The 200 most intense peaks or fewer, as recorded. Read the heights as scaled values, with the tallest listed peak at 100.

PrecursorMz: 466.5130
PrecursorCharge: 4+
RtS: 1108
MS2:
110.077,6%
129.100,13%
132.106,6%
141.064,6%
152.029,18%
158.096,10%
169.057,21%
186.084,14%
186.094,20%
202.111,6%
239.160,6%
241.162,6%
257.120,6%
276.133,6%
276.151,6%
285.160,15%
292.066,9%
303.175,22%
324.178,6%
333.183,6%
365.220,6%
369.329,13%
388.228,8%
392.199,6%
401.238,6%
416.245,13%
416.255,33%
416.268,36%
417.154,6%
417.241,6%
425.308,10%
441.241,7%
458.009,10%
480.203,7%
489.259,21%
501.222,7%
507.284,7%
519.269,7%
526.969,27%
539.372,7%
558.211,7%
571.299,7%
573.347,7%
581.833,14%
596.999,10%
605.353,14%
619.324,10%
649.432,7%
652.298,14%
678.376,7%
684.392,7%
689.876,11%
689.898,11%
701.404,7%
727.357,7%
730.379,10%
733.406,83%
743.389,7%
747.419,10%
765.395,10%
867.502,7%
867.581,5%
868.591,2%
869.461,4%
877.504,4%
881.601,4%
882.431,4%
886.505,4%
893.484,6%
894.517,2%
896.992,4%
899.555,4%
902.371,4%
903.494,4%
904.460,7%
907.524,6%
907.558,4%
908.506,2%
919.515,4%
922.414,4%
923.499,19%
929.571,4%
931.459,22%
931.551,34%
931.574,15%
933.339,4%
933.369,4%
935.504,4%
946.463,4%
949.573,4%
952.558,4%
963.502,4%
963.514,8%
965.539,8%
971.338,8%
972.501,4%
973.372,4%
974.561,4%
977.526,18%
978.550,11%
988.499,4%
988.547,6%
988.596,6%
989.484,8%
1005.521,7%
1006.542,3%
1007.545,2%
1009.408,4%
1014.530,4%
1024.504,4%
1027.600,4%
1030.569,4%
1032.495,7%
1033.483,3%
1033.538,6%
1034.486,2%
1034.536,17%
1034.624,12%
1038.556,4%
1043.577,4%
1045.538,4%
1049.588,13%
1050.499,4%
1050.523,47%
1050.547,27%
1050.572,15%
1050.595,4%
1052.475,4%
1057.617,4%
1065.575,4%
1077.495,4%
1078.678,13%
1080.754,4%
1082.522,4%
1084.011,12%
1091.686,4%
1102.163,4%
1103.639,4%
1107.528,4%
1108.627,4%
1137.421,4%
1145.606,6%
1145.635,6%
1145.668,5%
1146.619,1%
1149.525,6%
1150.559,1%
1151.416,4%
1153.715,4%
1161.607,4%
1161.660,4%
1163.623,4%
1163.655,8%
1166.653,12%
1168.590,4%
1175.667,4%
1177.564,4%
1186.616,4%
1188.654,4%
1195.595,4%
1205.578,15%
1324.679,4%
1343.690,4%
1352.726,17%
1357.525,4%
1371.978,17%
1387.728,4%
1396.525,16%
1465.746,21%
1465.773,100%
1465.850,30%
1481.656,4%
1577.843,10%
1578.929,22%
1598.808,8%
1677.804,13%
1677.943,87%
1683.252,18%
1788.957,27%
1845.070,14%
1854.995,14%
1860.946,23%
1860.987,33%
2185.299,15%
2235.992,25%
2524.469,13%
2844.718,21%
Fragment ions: 132.106 [y1 +L]; 416.268 [y3 +QR]; 765.395 [y6 +YAD]; 1034.536 [y8 +LR]; 581.833 [y9^2+ +K]; 388.228 [y9^3+]; 689.876 [y11^2+ +CL]; 1465.773 [y12 +S]; 733.406 [y12^2+]; 489.259 [y12^3+]; 1578.929 [y13 +I]; 526.969 [y13^3+]; 1677.943 [y14 +V]; 903.494 [y15^2+ +Q]; 186.084 [b2 +GQ]; 285.160 [b3 +V]; 904.460 [y7-17]; 1145.635 [y9-17]; 573.347 [y9-17^2+]; 1788.957 [y15-17]; 894.517 [y15-18^2+]; 169.057 [b2-17]; 158.096 [a2]
Peptide: GQVISCLKLRYADQRL (prob. 0.99)
Chemical formula: C81H139N25O23S | Error: +1.7 ppm | Share of listed intensity explained: 29% | Backbone bonds with an ion: 10 of 15 | Residues whose order the peaks leave open: C6-L7, L9-R10, Y11-D13, Q14-R15

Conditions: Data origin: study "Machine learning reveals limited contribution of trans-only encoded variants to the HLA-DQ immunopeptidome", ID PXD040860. The sample derives from Homo sapiens. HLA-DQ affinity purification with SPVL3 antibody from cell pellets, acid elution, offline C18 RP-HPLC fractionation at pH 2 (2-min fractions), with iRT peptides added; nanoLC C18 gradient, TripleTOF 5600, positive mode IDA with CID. Conditions of this sample: run type: fraction series; strain: IHW09013; material: HLA-homozygous B lymphoblastoid cells; medium: RPMI with 15% fetal bovine serum and sodium pyruvate; extract: HLA-DQ-bound peptides (SPVL3 antibody affinity eluate); fraction: RP-HPLC fraction 22. Peptides analyzed as is, no protease digest. Source instrument: TripleTOF 5600.